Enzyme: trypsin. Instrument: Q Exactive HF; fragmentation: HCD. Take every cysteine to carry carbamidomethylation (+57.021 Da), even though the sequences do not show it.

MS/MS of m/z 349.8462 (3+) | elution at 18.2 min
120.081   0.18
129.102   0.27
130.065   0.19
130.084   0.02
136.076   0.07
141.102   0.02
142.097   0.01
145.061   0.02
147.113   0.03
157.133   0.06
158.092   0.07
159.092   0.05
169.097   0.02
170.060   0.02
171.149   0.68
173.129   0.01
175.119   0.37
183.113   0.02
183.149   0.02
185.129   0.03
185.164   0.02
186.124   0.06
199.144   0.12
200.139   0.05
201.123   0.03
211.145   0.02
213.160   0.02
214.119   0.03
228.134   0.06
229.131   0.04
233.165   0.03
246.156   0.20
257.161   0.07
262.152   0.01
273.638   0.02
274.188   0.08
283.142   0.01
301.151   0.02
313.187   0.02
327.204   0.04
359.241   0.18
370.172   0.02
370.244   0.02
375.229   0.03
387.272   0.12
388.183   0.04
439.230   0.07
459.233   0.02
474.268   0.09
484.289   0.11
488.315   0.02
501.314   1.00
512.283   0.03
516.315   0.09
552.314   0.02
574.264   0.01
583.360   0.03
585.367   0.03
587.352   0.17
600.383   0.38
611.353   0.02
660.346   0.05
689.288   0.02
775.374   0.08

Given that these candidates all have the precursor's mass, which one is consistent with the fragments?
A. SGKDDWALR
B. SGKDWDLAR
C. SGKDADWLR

Candidate B, SGKDWDLAR. The b and y ion matches total 7 for A, 10 for B and 5 for C.

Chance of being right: 0.99
Annotated peaks:
175.119  y1
246.156  y2
359.241  y3
474.268  y4
775.374  y6
158.092  y1-NH3
159.092  imm W
660.346  y5
229.131  y2-NH3
388.183  b4
145.061  b2
301.151  int. GKD
689.288  b6
370.172  b4-H2O
574.264  b5